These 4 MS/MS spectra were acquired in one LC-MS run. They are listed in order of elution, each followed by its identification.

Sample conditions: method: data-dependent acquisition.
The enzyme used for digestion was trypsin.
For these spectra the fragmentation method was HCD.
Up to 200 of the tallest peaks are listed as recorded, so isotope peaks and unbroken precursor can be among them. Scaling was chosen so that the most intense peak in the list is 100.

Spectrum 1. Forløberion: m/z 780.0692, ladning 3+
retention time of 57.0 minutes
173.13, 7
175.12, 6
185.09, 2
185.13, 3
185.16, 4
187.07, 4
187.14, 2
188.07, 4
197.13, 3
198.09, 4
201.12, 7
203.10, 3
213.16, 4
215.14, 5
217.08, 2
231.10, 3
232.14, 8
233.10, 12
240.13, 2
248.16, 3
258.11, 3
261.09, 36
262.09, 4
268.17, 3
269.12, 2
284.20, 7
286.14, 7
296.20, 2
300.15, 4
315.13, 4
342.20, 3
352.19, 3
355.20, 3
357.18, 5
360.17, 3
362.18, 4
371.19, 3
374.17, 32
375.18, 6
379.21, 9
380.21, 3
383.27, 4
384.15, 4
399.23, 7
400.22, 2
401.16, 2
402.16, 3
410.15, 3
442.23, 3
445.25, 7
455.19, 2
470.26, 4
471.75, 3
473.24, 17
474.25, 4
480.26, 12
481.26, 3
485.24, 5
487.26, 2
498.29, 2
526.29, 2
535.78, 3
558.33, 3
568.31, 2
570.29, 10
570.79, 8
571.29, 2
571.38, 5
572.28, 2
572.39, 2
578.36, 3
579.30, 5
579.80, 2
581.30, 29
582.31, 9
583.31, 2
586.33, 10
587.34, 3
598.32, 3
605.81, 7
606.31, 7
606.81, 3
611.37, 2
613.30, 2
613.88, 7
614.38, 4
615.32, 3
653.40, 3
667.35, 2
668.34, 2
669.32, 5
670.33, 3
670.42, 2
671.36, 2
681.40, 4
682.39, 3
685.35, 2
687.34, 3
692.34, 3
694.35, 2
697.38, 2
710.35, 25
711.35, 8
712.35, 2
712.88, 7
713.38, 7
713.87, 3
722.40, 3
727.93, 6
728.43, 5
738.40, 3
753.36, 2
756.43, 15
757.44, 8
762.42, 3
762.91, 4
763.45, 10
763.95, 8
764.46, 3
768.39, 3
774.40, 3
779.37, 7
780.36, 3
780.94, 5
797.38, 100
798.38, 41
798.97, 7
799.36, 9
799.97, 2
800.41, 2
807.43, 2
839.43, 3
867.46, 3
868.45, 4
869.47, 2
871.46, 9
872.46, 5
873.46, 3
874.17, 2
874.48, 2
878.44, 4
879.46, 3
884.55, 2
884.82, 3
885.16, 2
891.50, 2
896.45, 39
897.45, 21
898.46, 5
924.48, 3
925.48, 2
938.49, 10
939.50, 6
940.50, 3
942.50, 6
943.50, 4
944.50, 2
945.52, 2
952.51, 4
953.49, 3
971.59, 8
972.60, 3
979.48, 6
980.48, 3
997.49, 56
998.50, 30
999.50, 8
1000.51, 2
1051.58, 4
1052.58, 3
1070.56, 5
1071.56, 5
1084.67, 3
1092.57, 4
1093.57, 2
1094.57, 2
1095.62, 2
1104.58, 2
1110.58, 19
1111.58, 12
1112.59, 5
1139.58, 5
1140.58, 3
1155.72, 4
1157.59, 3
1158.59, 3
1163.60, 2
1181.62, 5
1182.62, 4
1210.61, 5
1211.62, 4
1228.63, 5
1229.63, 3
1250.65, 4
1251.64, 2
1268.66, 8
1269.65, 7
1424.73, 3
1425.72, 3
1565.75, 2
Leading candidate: MELVLK(+42.01)DAQSALTVSETTFGR 99%
Mods: acetylation on K6; Chemical formula: C101H168N26O35S; Matched intensity: 76%; Cleavages seen: 19 of 20
Assignments: y7 (797.38), y9 (997.49), y7 13C (798.38), y8 (896.45), b2 (261.09), b3 (374.17), y9 13C (998.50), y5 (581.30), y6 (710.35), y8 13C (897.45), y10 (1110.58), b4 (473.24), b6 (756.43), y4 (480.26), a2 (233.10), y10 13C (1111.58), b10-H2O^2 (570.29), b5 (586.33), y5 13C (582.31), y3 (379.21), b7 (871.46), y6 13C (711.35), y12 (1268.66), b6 13C (757.44), y9 13C2 (999.50), b10-H2O^2 13C (570.79), y2 (232.14), b11-H2O^2 (605.81), internal-TV-CO (173.13), internal-LK(+42.01)D (399.23), b13-H2O^2 13C (713.38), y12 13C (1269.65), internal-LK(+42.01) (284.20), a4 (445.25), internal-K(+42.01)D (286.14), b13-H2O^2 (712.88), b11-H2O^2 13C (606.31), internal-TV (201.12), b3 13C (375.18), b8 (942.50), y1 (175.12), y9-H2O (979.48), y8 13C2 (898.46), a6 (728.43), y10 13C2 (1112.59), b11-H2O (1210.61), b9 (1070.56), internal-K(+42.01)DA (357.18), b10-H2O (1139.58), b9 13C (1071.56), internal-K(+42.01)DAQ (485.24), b11 (1228.63), b10^2 (579.30), b7 13C (872.46), y11 (1181.62), internal-LT (215.14), b11-H2O 13C (1211.62), y10-H2O (1092.57), y11 13C (1182.62), internal-LK(+42.01)DA (470.26), b2 13C (262.09), internal-LV-CO (185.16), y3-NH3 (362.18), b8 13C (943.50), internal-LV (213.16), b14-H2O^2 13C (762.91), internal-DAQ (315.13), b4 13C (474.25), internal-VLK(+42.01) (383.27), internal-DA (187.07), y12-H2O (1250.65), y8-H2O (878.44), b8-H2O (924.48), b13-H2O (1424.73), internal-LT-H2O (197.13), b5 13C (587.34), b10-H2O 13C (1140.58), y4 13C (481.26), internal-ELV (342.20), y6-H2O (692.34), b14-H2O^2 (762.42), y9-H2O 13C (980.48), b8^2 (471.75), b11 13C (1229.63), y3 13C (380.21), b9^2 (535.78), internal-DAQS (402.16), b11-H2O^2 13C2 (606.81), b10 (1157.59), b16^2 (879.46), precursor-NH3^3 (774.40), internal-TT (203.10), internal-AL (185.13), b7 13C2 (873.46), internal-ET (231.10), b10 13C (1158.59), a5 (558.33), b10-H2O^2 13C2 (571.29), y12-H2O 13C (1251.64), y5 13C2 (583.31), b12^2 (671.36), internal-SE (217.08), internal-LT-CO (187.14), b10^2 13C (579.80), internal-VLK(+42.01)D (498.29), y11-H2O (1163.60), y15-NH3 (1565.75), b8-H2O 13C (925.48), internal-TT-H2O (185.09), b8 13C2 (944.50), y9 13C3 (1000.51), y6 13C2 (712.35)

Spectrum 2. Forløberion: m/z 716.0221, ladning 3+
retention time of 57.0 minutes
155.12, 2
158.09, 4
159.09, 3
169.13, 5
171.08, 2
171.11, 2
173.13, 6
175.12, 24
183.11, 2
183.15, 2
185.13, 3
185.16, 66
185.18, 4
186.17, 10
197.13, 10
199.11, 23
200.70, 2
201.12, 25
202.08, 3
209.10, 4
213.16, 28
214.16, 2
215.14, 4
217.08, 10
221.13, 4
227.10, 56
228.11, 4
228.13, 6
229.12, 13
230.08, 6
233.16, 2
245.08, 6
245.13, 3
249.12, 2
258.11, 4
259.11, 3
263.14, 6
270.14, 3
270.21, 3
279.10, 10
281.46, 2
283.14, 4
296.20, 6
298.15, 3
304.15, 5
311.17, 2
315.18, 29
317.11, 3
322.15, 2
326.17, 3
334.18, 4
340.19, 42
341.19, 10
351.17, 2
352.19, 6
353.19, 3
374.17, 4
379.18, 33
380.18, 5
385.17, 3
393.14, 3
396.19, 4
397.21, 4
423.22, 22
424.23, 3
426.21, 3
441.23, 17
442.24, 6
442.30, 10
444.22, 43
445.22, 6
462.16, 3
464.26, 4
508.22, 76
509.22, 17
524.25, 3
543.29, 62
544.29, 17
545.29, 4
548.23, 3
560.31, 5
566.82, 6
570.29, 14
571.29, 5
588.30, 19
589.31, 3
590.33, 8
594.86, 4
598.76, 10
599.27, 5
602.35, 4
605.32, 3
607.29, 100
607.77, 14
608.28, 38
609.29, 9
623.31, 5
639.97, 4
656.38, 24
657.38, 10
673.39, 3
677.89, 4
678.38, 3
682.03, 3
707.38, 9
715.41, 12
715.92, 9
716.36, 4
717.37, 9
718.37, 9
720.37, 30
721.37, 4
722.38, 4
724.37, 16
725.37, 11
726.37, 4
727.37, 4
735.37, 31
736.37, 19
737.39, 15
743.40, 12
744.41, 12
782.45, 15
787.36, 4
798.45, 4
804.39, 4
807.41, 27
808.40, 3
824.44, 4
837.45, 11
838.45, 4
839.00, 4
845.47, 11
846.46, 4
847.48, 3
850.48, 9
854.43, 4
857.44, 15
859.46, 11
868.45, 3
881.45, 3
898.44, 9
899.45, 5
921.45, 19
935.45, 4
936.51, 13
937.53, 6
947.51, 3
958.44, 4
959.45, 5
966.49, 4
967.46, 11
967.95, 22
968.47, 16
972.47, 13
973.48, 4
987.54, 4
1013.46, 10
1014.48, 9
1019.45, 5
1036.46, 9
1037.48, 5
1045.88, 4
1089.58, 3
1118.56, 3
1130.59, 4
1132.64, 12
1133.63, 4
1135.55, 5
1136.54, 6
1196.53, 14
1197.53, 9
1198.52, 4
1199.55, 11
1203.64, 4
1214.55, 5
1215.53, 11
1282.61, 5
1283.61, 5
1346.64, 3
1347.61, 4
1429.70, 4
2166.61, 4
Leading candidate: IVPELTFFYDNSLVEGM(+15.99)R 99%
Mods: oxidation on M17; Chemical formula: C98H148N22O30S; Matched intensity: 53%; Cleavages seen: 11 of 17
Assignments: y5 (607.29), y4 (508.22), a2 (185.16), y5-CH4SO (543.29), y4-CH4SO (444.22), internal-PEL (340.19), y5 13C (608.28), y3 (379.18), internal-PELTFF (735.37), y6 (720.37), y3-CH4SO (315.18), b2 (213.16), y7 (807.41), y6-CH4SO (656.38), y1 (175.12), y8 (921.45), internal-PELTFF 13C (736.37), internal-PELTF (588.30), internal-PELT (441.23), y4 13C (509.22), y5-CH4SO 13C (544.29), b7-H2O (782.45), y8-CH4SO (857.44), y9-CH4SO (972.47), y7-CH4SO (743.40), y16^2 (967.46), y10 (1199.55), y6-CH4SO 13C (657.38), internal-PEL 13C (341.19), a2 13C (186.17), y9 (1036.46), y5 13C2 (609.29), y4-CH4SO 13C (445.22), internal-PELT 13C (442.24), y5^2 (304.15), y3 13C (380.18), y11-CH4SO (1282.61), y9-NH3 (1019.45), y11-CH4SO 13C (1283.61), y16-H2O^2 (958.44), y9-CH4SO 13C (973.48), internal-TFF (396.19), y6 13C (721.37), y1-NH3 (158.09), y16-CH4SO^2 (935.45), y5-CH4SO 13C2 (545.29), internal-DNS (317.11), internal-VPE (326.17), internal-YDN (393.14), internal-PELTF 13C (589.31), y2 (322.15), b2 13C (214.16)

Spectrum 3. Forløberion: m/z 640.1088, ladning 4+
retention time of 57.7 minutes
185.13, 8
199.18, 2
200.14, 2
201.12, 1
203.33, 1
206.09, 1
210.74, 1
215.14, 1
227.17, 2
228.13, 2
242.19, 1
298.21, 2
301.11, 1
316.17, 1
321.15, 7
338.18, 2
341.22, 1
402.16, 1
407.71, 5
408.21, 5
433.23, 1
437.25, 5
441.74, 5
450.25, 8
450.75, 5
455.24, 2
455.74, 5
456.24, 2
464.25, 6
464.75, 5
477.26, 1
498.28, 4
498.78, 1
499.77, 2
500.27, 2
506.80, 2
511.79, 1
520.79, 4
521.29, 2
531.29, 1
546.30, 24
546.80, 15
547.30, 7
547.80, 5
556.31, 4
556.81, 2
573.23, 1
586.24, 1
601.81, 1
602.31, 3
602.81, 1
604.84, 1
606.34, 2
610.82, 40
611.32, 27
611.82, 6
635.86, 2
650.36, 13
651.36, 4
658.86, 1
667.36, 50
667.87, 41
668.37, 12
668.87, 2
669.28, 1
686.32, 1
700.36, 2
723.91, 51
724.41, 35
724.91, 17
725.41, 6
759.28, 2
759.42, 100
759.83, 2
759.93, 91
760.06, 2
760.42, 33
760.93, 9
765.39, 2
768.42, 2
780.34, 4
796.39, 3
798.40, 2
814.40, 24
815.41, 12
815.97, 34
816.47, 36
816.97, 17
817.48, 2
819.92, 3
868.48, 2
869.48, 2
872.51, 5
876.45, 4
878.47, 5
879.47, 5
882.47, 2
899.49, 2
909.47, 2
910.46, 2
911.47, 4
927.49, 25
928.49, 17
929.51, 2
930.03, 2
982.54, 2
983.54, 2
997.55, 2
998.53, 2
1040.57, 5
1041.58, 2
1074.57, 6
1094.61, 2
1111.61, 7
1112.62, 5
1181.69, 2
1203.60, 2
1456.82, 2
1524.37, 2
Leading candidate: LKGNTGENLLALLEGRLDNVVYR 99%
Mods: none; Chemical formula: C112H189N33O35; Matched intensity: 90%; Cleavages seen: 14 of 22
Assignments: y13^2 (759.42), y13^2 13C (759.93), y12^2 (723.91), y11^2 (667.36), y11^2 13C (667.87), y10^2 (610.82), y14^2 13C (816.47), y12^2 13C (724.41), y14^2 (815.97), y13^2 13C2 (760.42), y10^2 13C (611.32), b9 (927.49), y9^2 (546.30), b8 (814.40), y12^2 13C2 (724.91), y14^2 13C2 (816.97), b9 13C (928.49), y9^2 13C (546.80), y5 (650.36), b8 13C (815.41), y11^2 13C2 (668.37), y13^2 13C3 (760.93), internal-LA (185.13), y9^2 13C2 (547.30), b11 (1111.61), y2-NH3 (321.15), y10^2 13C2 (611.82), y12^2 13C3 (725.41), y9-NH3 (1074.57), b9^2 (464.25), b8^2 (407.71), y3 (437.25), b11 13C (1112.62), y7 (878.47), y9^2 13C3 (547.80), b9-NH3^2 (455.74), y7 13C (879.47), b10 (1040.57), y15^2 (872.51), b9^2 13C (464.75), b8^2 13C (408.21), y5 13C (651.36), b11^2 (556.31), b10^2 (520.79), y10-NH3^2 (602.31), b8-H2O (796.39), y10-NH3 (1203.60), precursor-NH3^4 (635.86), b7 (700.36), b9-NH3^2 13C (456.24), b9-NH3 (910.46), internal-NL-CO (200.14), y6 (765.39), internal-NL (228.13), y2 (338.18), b11^2 13C (556.81), b10 13C (1041.58), b9-H2O^2 (455.24), internal-LL (227.17), internal-LL-CO (199.18), internal-LLA (298.21), b10^2 13C (521.29), y11^2 13C3 (668.87), b9-H2O (909.47), a9 (899.49), b2 (242.19), b10-H2O^2 (511.79), internal-NLL (341.22), y11-NH3^2 (658.86), y10-H2O^2 (601.81), internal-GEN (301.11), internal-NTGE (402.16)

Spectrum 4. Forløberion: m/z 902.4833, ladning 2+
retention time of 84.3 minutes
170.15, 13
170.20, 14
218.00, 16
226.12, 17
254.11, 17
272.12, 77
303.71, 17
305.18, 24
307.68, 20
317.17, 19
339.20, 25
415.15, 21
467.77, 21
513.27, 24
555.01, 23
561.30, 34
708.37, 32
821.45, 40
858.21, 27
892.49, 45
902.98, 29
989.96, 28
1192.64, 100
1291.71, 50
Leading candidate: EAAIQVSNVAIFNAATGK 90%
Mods: none; Chemical formula: C79H130N22O26; Matched intensity: 61%; Cleavages seen: 8 of 17
Assignments: y12 (1192.64), b3 (272.12), y13 (1291.71), y9 (892.49), y8 (821.45), y6 (561.30), y7 (708.37), b5 (513.27), y3 (305.18), b3-H2O (254.11)